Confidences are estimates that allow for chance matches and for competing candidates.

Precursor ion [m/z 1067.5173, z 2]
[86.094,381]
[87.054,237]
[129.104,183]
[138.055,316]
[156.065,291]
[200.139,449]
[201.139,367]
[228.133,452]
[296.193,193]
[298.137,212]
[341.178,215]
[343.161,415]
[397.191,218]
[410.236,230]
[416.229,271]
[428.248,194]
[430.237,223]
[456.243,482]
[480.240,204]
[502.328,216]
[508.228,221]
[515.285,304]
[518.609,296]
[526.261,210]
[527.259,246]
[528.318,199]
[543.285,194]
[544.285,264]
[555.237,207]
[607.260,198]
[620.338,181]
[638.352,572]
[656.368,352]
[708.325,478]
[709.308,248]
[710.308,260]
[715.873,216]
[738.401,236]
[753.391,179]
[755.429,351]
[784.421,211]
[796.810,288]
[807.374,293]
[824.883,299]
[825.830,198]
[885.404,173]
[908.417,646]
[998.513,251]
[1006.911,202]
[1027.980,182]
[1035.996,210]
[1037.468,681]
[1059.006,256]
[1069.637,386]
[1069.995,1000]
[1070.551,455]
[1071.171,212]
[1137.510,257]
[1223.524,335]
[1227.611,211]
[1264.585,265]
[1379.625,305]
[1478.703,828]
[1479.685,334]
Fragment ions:
y5	607.260
y7 +VT	807.374
y8 +T	908.417
y9 +E	1037.468
y11 +QV	1264.585
y12 +D	1379.625
y13 +V	1478.703
b2 +NL	228.133
b3 +D	343.161
b4 +L	456.243
b5 +S	543.285
b6 +I	656.368
b7 +V	755.429
b9 +DQ	998.513
y1-H2O	129.104
b5-NH3	526.261
b6-H2O	638.352
b7-NH3	738.401
a1	87.054
a2	200.139
a4	428.248
a5	515.285
parent-NH3 2+	1059.006
L/I immonium	86.094
Best candidate: NLDLSIVDQVETVTDEESK (confident)
Modified residues: none; Monoisotopic mass: 2133.0325 Da; Matched intensity: 44%; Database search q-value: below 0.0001; Source protein: Cysteine synthase (cysK, Q88E95); Position in protein: 239-257; Taxon: Pseudomonas putida; Neutral mass: 2133.020 Da

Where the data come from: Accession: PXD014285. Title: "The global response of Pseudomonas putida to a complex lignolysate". The sample was sourced from Pseudomonas putida KT2440. Cell pellet proteins extracted, quantified by BioRad DC assay, reduced, alkylated, trypsin digested; 20 ug peptides analysed on Agilent 1290 UHPLC coupled to 6550 iFunnel Q-TOF. Conditions of this sample: strain: KT2440; material: cell pellet; time: 10 hours. The protease used was trypsin. Data were collected on 6550 iFunnel Q-TOF LC/MS.